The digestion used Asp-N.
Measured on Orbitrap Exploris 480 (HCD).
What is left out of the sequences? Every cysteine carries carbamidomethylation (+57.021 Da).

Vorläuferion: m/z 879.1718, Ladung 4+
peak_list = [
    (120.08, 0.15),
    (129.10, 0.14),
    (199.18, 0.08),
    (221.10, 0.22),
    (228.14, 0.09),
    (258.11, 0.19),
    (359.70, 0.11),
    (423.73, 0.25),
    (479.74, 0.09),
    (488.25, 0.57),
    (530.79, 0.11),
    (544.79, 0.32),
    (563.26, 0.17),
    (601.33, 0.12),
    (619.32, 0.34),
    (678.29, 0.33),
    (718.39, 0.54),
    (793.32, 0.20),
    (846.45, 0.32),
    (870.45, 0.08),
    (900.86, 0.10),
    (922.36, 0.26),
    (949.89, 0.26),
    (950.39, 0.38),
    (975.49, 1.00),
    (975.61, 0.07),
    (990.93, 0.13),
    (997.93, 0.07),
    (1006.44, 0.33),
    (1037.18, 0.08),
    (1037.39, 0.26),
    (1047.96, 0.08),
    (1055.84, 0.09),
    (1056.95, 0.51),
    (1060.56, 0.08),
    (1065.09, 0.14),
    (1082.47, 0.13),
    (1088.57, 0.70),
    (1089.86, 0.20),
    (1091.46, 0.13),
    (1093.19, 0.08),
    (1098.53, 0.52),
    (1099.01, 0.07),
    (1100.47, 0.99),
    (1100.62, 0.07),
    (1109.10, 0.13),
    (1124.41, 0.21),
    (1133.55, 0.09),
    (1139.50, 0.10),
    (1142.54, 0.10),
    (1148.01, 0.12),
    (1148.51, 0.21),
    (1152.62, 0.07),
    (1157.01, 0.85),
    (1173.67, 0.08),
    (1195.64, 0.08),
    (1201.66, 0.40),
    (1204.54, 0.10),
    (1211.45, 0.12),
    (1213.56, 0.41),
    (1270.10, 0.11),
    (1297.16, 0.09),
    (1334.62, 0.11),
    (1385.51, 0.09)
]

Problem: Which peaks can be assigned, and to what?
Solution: 221.10: y2; 563.26: y5; 678.29: y6; 793.32: y7; 922.36: y8; 1037.39: y9; 1124.41: y10; 1211.45: y11; 1385.51: y13; 949.89: y17^2+; 1006.44: y18^2+; 1056.95: y19^2+; 1100.47: y20^2+; 1157.01: y21^2+; 1213.56: y22^2+; 1270.10: y23^2+; 1334.62: y24^2+; 1133.55: y30^3+; 619.32: b5; 718.39: b6; 359.70: b6^2+; 846.45: b7; 423.73: b7^2+; 975.49: b8; 488.25: b8^2+; 1088.57: b9; 544.79: b9^2+; 1201.66: b10; 601.33: b10^2+; 1065.09: b18^2+; 1195.64: b21^2+; 1098.53: b29^3+; 997.93: y18-NH3^2+; 1091.46: y20-H2O^2+; 1148.01: y21-H2O^2+; 1148.51: y21-NH3^2+; 1204.54: y22-H2O^2+; 479.74: b8-NH3^2+; 1173.67: a10; 228.14: internal-VQ; 258.11: internal-QE; 120.08: imm(F); 950.39: y17^2+ M+1

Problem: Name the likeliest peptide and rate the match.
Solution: DRSLFVQELLLSTLVREESSSSDEDDRGEMA
Certainty: confident
Next best: none in contention

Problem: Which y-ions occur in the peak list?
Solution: y2, y5, y6, y7, y8, y9, y10, y11, y13, y17, y18, y19, y20, y21, y22, y23, y24 and y30.

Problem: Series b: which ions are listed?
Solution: b5, b6, b7, b8, b9, b10, b18, b21 and b29.

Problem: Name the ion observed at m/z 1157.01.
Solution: The signal at m/z 1157.01 is annotated y21^2+: the last 21 residues (LSTLVREESSSSDEDDRGEMA), charge 2+.

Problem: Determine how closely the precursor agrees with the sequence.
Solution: Theory gives m/z 879.1717; the error is then +0.1 ppm.